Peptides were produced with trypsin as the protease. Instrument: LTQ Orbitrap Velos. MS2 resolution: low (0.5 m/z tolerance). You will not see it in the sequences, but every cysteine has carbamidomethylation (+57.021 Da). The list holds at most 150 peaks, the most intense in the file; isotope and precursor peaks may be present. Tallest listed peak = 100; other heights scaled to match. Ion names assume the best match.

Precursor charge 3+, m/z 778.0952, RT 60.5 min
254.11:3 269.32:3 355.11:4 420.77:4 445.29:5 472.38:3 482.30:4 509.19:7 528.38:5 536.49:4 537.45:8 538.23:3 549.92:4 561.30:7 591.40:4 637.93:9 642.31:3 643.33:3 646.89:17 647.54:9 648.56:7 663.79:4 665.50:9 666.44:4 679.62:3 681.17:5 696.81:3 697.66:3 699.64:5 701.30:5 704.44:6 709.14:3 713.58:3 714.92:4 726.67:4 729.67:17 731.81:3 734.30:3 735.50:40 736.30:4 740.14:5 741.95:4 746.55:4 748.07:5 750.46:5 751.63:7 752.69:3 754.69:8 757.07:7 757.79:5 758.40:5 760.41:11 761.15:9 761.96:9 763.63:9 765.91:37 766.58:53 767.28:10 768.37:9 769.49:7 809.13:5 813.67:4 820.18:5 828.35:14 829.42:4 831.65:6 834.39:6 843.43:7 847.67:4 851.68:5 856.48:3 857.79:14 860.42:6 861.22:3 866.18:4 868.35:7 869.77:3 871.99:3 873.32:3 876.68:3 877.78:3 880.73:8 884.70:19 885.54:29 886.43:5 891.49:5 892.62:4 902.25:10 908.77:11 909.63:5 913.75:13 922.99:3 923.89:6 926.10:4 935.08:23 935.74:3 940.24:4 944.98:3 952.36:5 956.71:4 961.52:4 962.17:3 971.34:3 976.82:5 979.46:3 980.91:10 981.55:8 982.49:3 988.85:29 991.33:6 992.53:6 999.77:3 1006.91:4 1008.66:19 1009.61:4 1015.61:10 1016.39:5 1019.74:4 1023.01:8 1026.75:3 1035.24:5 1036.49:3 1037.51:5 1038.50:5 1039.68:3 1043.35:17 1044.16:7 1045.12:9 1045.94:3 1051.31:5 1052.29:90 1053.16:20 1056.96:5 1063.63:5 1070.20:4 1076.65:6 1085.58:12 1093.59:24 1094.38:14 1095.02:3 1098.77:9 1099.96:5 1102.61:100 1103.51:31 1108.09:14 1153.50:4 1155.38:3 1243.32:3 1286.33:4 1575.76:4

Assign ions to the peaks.
528.38 -> y4 | 646.89 -> y10 2+ | 665.50 -> y5 | 666.44 -> y5 M+1 | 729.67 -> b18 3+ or y18-H2O 3+ | 735.50 -> y18 3+ | 760.41 -> y6-H2O | 828.35 -> y13 2+ | 885.54 -> y14 2+ | 891.49 -> y7 | 935.08 -> y15 2+ | 980.91 -> b16 2+ | 1008.66 -> y16 2+ | 1019.74 -> y8 | 1045.12 -> b17 2+ | 1052.29 -> y17 2+ | 1093.59 -> b18 2+ or y18-H2O 2+ | 1102.61 -> y18 2+ | 1153.50 -> b10

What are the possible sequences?
KTSFVNFTDICKLLHRQPK (prob. 99%)

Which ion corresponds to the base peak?
It is y18 2+ at m/z 1102.61: the last 18 residues (TSFVNFTDICKLLHRQPK), charge 2+.

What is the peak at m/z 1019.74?
At m/z 1019.74 the ion is y8, which denotes the last 8 residues (KLLHRQPK), charge 1+.